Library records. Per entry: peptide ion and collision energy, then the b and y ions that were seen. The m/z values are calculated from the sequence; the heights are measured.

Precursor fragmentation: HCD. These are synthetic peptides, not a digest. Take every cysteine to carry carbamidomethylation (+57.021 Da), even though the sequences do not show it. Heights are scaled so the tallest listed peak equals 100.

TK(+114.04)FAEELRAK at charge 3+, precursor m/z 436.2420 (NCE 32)
1) (147.113 13) y1+
2) (218.150 8) y2+
3) (244.171 32) y4++
4) (344.193 22) b2+
5) (373.214 10) y6++
6) (374.251 21) y3+
7) (408.732 47) y7++
8) (482.267 99) y8++
9) (487.335 58) y4+
10) (491.261 17) b3+
11) (562.298 7) b4+
12) (616.378 85) y5+
13) (745.420 100) y6+
14) (816.457 71) y7+
15) (963.526 50) y8+

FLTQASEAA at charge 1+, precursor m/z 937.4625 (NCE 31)
1) (161.092 6) y2+
2) (261.160 100) b2+
3) (362.207 42) b3+
4) (490.266 18) b4+
5) (561.303 61) b5+
6) (576.262 10) y6+
7) (648.335 11) b6+
8) (777.378 14) b7+
9) (848.415 12) b8+

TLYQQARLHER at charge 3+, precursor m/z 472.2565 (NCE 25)
1) (175.119 2) y1+
2) (215.139 9) b2+
3) (455.254 3) y7++
4) (519.284 11) y8++
5) (600.815 100) y9++
6) (657.357 7) y10++

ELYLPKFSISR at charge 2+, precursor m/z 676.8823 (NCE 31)
1) (175.119 7) y1+
2) (243.134 31) b2+
3) (369.219 2) y6++
4) (406.197 32) b3+
5) (417.745 21) y7++
6) (462.267 3) y4+
7) (474.287 10) y8++
8) (519.281 2) b4+
9) (555.819 11) y9++
10) (609.336 9) y5+
11) (612.361 5) y10++
12) (737.430 5) y6+
13) (834.483 100) y7+
14) (947.567 15) y8+
15) (1110.631 11) y9+

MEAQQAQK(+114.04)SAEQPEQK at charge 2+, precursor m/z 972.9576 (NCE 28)
1) (261.090 13) b2+
2) (275.171 12) y2+
3) (332.127 8) b3+
4) (460.186 16) b4+
5) (501.267 100) y4+
6) (588.245 14) b5+
7) (629.325 15) y5+
8) (659.282 12) b6+
9) (758.368 10) y6+
10) (787.340 7) b7+
11) (807.398 11) y13++
12) (829.405 17) y7+
13) (842.916 26) y14++
14) (916.437 59) y8+
15) (1029.478 17) b8+
16) (1116.510 6) b9+
17) (1158.575 22) y9+
18) (1187.547 8) b10+
19) (1286.634 25) y10+
20) (1316.590 14) b11+
21) (1357.671 36) y11+
22) (1444.649 23) b12+
23) (1485.729 12) y12+

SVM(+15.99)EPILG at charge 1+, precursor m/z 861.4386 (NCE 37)
1) (187.108 60) b2+
2) (189.123 32) y2+
3) (302.207 9) y3+
4) (334.143 100) b3+
5) (399.260 49) y4+
6) (463.186 23) b4+
7) (560.238 10) b5+
8) (673.323 4) b6+

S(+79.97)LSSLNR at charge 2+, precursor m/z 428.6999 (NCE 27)
1) (175.119 13) y1+
2) (281.090 8) b2+
3) (288.659 2) y5++
4) (289.162 22) y2+
5) (368.122 4) b3+
6) (402.246 39) y3+
7) (489.278 56) y4+
8) (576.310 100) y5+
9) (689.394 6) y6+

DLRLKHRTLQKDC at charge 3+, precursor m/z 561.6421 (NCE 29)
1) (179.048 100) y1+
2) (294.075 38) y2+
3) (422.170 12) y3+
4) (460.283 6) b7++
5) (529.264 6) y8++
6) (567.349 6) b9++
7) (631.378 25) b10++
8) (695.425 69) b11++
9) (752.939 81) b12++

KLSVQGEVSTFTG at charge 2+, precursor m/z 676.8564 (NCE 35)
1) (177.087 100) y2+
2) (242.186 10) b2+
3) (307.187 2) b6++
4) (324.155 11) y3+
5) (329.218 5) b3+
6) (371.708 11) b7++
7) (421.243 5) b8++
8) (428.287 9) b4+
9) (464.759 2) b9++
10) (515.282 2) b10++
11) (556.345 13) b5+
12) (613.367 6) b6+
13) (639.340 5) b12++
14) (742.409 39) b7+
15) (841.478 27) b8+
16) (928.510 11) b9+
17) (1029.557 23) b10+
18) (1176.626 9) b11+

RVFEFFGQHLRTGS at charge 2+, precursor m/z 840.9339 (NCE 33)
1) (420.220 29) y4+
2) (532.288 71) b4+
3) (533.304 29) y5+
4) (574.785 71) b9++
5) (575.294 29) y10++
6) (631.327 29) b10++
7) (670.363 29) y6+
8) (679.356 14) b5+
9) (709.378 43) b11++
10) (788.413 29) b13++
11) (798.422 14) y7+
12) (826.425 29) b6+
13) (855.443 43) y8+
14) (883.446 29) b7+
15) (1002.512 43) y9+
16) (1011.505 100) b8+
17) (1148.564 29) b9+
18) (1149.580 71) y10+
19) (1261.648 14) b10+
20) (1278.623 29) y11+
21) (1425.691 29) y12+
22) (1524.759 29) y13+

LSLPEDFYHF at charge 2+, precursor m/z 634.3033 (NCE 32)
1) (201.123 22) b2+
2) (303.145 37) y2+
3) (466.208 8) y3+
4) (477.703 67) y7++
5) (534.245 7) y8++
6) (613.277 8) y4+
7) (728.304 16) y5+
8) (857.346 15) y6+
9) (954.399 100) y7+
10) (1067.483 6) y8+
11) (1154.515 9) y9+

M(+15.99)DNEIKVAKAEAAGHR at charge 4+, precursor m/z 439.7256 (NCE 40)
1) (156.593 17) y2++
2) (175.119 82) y1+
3) (185.103 15) y3++
4) (220.622 15) y4++
5) (256.140 7) y5++
6) (263.070 10) b2+
7) (304.167 2) y9+++
8) (312.178 21) y2+
9) (320.662 2) y6++
10) (337.189 1) y10+++
11) (356.180 6) y7++
12) (369.199 100) y3+
13) (377.113 7) b3+
14) (379.888 2) y11+++
15) (420.228 29) y8++
16) (440.236 96) y4+
17) (455.746 25) y9++
18) (505.281 16) y10++
19) (506.155 9) b4+
20) (511.274 98) y5+
21) (569.328 12) y11++
22) (625.870 2) y12++
23) (640.316 53) y6+
24) (694.348 5) b13++
25) (711.353 83) y7+
26) (839.448 14) y8+
27) (910.485 18) y9+
28) (1009.554 5) y10+